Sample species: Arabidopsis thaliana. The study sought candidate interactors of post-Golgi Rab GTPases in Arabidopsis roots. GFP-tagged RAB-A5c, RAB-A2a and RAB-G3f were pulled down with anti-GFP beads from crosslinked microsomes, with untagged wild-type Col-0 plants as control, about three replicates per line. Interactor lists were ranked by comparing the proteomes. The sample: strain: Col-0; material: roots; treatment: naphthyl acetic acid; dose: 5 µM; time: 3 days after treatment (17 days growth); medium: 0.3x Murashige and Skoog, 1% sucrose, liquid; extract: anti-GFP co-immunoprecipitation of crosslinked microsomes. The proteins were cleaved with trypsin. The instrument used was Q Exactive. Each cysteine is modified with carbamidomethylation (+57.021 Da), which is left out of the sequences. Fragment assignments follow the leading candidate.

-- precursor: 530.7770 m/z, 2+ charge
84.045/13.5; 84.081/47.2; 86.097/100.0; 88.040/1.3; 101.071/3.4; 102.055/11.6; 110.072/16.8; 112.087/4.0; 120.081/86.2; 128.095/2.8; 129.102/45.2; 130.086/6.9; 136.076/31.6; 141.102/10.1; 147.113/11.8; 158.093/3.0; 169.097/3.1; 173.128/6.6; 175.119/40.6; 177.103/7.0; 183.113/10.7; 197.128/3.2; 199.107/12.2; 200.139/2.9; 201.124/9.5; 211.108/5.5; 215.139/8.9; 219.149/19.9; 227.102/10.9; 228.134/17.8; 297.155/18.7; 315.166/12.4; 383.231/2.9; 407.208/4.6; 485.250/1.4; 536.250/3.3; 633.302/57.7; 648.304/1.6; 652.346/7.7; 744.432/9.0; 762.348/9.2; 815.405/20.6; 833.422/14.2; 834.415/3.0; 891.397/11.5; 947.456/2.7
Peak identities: 175.119 y1 | 407.208 y3 | 536.250 y4 | 633.302 y5 | 833.422 y7 | 947.456 y8 | 228.134 b2 | 315.166 b3 | 158.093 y1-NH3 | 815.405 y7-H2O | 211.108 b2-NH3 | 297.155 b3-H2O | 200.139 a2 | 173.128 internal SL-CO | 183.113 internal SL-H2O | 199.107 internal PE-CO | 201.124 internal SL | 227.102 internal PE | 84.045 imm. E-H2O | 86.097 imm. L/I | 102.055 imm. E | 112.087 imm. R-NH3
Sequence: LNSLPEMTR (prob. 99%)
Mods: none
Formula: C44H77N13O15S
Precursor mass error: +1.1 ppm
Share of listed intensity explained: 52%
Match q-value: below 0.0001
Precursor neutral mass: 1059.539 Da
Order not fixed by the main ion series: M7-T8